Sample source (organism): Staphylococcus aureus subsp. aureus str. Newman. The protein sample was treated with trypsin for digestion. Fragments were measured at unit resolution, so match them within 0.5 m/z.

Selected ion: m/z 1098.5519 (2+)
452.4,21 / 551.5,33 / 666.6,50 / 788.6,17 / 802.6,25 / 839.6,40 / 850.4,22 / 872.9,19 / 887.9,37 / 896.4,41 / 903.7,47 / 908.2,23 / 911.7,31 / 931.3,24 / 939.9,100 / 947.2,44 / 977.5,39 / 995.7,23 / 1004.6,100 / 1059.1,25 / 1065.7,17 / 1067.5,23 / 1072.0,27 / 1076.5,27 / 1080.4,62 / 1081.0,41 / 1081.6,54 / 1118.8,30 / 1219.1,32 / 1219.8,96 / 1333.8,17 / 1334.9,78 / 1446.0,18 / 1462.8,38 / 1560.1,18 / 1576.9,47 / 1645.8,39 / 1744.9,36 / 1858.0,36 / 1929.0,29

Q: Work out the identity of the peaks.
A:
- y18^2+ or y9, 1004.6
- y17^2+, 939.9
- y11, 1219.8
- y12, 1334.9
- y6, 666.6
- y14, 1576.9
- y8, 903.7
- y16^2+, 896.4
- y15^2+, 839.6
- b9, 977.5
- b15, 1645.8
- y13, 1462.8
- b16, 1744.9
- b17, 1858.0
- y5, 551.5
- y10, 1118.8
- b18, 1929.0
- y7, 802.6
- y17-H2O^2+, 931.3
- y18-H2O^2+, 995.7
- y4, 452.4
- b16^2+, 872.9

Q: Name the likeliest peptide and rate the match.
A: STESNTNQDTNTTK(+8.01)DVIALK(+8.01) (almost certain, 99%)

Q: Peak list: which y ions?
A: y4, y5, y6, y7, y8, y10, y11, y12, y13, y14, y15, y16 and y17.

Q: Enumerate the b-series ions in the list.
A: b9, b15, b16, b17 and b18.